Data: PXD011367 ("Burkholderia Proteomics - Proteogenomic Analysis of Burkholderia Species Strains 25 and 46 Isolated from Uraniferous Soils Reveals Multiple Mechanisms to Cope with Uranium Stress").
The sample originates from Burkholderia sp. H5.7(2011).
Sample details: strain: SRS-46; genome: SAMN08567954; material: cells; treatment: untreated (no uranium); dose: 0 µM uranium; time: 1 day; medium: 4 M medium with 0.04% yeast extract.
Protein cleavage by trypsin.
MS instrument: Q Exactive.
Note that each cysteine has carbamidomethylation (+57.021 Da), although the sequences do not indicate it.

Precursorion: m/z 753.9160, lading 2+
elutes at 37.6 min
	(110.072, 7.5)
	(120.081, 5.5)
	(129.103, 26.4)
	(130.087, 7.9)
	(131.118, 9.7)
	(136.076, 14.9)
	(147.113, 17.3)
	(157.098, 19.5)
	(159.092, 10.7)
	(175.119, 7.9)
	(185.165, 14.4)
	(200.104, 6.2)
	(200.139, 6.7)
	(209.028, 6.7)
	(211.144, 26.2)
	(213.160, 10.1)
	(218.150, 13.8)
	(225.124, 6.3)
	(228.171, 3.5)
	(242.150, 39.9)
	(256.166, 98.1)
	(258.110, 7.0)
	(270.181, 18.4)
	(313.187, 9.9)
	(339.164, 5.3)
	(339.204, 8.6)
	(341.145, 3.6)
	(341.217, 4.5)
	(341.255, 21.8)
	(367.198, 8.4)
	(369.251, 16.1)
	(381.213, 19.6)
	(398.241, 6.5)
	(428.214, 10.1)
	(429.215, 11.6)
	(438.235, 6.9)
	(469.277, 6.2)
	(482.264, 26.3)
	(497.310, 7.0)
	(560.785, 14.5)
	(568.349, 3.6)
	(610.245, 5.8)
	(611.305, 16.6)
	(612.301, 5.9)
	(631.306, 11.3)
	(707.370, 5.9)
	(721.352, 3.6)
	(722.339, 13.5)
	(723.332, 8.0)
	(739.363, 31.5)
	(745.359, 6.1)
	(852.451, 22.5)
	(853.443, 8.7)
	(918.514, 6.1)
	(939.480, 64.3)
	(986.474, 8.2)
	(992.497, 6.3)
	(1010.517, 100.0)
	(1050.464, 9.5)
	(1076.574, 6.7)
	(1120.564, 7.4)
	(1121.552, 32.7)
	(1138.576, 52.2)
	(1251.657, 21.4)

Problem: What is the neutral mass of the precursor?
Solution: Computed: 1505.817 Da. Method: (m/z − 1.00728) × 2.

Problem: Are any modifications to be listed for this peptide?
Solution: No modification to report.

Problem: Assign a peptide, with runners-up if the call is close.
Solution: VGVLQASIQETYAK
Estimated confidence: high

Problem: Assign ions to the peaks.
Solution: 147.113 is y1 +K, 218.150 is y2 +A, 381.213 is y3 +Y, 482.264 is y4 +T, 611.305 is y5 +E, 739.363 is y6 +Q, 852.451 is y7 +I, 939.480 is y8 +S, 1010.517 is y9 +A, 1138.576 is y10 +Q, 1251.657 is y11 +L, 157.098 is b2 +VG, 256.166 is b3 +V, 369.251 is b4 +L, 497.310 is b5 +Q, 568.349 is b6 +A, 130.087 is y1-NH3, 200.139 is y2-H2O, 721.352 is y6-H2O, 722.339 is y6-NH3, 1120.564 is y10-H2O, 1121.552 is y10-NH3, 560.785 is y10-H2O^2+, 129.103 is a2, 228.171 is a3, 341.255 is a4, 185.165 is internal-VL-CO, 200.104 is internal-QA, 213.160 is internal-VL, 242.150 is internal-LQ, 258.110 is internal-QE, 270.181 is internal-GVL, 313.187 is internal-LQA, 341.217 is internal-VLQ, 398.241 is internal-GVLQ, 136.076 is immonium Y